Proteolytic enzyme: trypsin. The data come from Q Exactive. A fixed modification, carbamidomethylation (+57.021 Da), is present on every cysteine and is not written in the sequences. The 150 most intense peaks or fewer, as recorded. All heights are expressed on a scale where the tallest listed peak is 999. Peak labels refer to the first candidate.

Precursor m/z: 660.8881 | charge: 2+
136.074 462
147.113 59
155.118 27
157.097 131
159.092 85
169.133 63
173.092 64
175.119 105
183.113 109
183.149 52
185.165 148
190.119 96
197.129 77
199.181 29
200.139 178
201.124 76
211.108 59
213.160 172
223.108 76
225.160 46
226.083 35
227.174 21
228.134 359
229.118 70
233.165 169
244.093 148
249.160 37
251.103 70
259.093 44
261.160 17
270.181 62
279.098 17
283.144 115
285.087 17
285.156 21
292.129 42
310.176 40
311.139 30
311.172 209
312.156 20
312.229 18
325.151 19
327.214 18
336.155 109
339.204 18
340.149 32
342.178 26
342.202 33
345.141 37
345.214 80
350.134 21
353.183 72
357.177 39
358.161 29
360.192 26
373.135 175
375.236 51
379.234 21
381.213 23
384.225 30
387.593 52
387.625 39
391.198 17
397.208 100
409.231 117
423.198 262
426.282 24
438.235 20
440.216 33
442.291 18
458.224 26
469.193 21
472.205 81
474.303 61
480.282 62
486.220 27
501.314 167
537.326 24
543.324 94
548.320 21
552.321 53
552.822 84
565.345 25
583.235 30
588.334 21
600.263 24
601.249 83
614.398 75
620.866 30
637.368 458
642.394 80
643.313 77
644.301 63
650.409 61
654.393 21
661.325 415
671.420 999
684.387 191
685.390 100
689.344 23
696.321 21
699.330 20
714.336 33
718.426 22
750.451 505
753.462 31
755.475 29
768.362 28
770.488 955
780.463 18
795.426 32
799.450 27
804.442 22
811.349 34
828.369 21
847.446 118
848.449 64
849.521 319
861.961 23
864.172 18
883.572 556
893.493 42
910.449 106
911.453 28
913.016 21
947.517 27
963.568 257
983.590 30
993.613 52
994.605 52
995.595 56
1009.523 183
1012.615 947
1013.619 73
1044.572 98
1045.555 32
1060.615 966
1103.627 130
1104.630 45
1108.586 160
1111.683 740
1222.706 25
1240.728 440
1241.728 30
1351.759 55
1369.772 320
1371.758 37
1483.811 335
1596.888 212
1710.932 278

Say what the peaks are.
175.12: y1 +R, 375.24: y3 +SL, 474.30: y4 +V, 637.37: y5 +Y, 750.45: y6 +I, 849.52: y7 +V, 963.57: y8 +N, 1060.62: y9 +P, 261.16: b2 +FI, 233.17: a2, 311.17: internal-PNV, 136.07: imm Y

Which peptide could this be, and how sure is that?
#1 FIPNVIYVSLR [0.99]
Probably co-isolated: VSVYQMYWDYAEPLNEIKPHR [z=4] - 409.23: y3, 537.33: y4, 650.41: y5, 893.49: y7, 1103.63: y9